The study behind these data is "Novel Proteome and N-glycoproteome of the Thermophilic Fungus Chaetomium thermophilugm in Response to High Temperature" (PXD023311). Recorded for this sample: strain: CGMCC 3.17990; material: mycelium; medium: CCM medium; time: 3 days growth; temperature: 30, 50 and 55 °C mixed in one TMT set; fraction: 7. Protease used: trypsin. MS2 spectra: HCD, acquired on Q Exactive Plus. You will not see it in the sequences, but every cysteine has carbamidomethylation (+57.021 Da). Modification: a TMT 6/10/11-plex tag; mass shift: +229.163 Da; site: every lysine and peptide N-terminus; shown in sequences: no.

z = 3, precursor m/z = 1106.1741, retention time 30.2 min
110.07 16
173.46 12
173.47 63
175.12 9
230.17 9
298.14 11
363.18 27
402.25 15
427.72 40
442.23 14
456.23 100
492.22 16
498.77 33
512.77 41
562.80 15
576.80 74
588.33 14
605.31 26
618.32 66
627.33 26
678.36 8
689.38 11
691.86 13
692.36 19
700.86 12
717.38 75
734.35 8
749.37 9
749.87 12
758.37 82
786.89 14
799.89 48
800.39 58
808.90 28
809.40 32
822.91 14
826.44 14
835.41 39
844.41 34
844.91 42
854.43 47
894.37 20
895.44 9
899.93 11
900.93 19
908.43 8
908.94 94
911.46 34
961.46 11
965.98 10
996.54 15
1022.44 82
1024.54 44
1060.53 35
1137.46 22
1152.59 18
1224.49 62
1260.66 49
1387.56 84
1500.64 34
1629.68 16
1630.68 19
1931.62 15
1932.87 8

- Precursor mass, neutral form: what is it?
  Computed: 3315.500 Da. Method: (m/z − 1.00728) × 3.

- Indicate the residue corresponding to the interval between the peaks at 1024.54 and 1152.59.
  The peaks are 128.05 apart, matching glutamine (Q) with residue mass 128.06.

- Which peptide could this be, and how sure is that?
  TAWEHGIQTFDTAEIYSN[Deamidated]GACEIEMGR
How sure: near certain, 99%

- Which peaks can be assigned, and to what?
  175.12 y(1), 363.18 y(3), 492.22 y(4), 605.31 y(5), 734.35 y(6), 894.37 y(7), 1022.44 y(9), 1137.46 y(10), 1224.49 y(11), 1387.56 y(12), 1500.64 y(13), 1629.68 y(14), 402.25 b(2), 588.33 b(3), 717.38 b(4), 854.43 b(5), 427.72 b(5)++, 911.46 b(6), 456.23 b(6)++, 1024.54 b(7), 512.77 b(7)++, 1152.59 b(8), 576.80 b(8)++, 627.33 b(9)++, 700.86 b(10)++, 758.37 b(11)++, 808.90 b(12)++, 844.41 b(13)++, 908.94 b(14)++, 618.32 b(9)-H2O++, 691.86 b(10)-H2O++, 749.37 b(11)-H2O++, 799.89 b(12)-H2O++, 835.41 b(13)-H2O++, 899.93 b(14)-H2O++, 689.38 a(4), 826.44 a(5), 996.54 a(7), 110.07 imm(H), 230.17 tag ion, 692.36 b(10)-H2O++ 13C, 749.87 b(11)-H2O++ 13C, 800.39 b(12)-H2O++ 13C, 809.40 b(12)++ 13C, 844.91 b(13)++ 13C, 1630.68 y(14) 13C

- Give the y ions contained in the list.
  y1, y3, y4, y5, y6, y7, y9, y10, y11, y12, y13 and y14.

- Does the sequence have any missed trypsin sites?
  No.

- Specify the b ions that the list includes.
  b2, b3, b4, b5, b6, b7, b8, b9, b10, b11, b12, b13 and b14.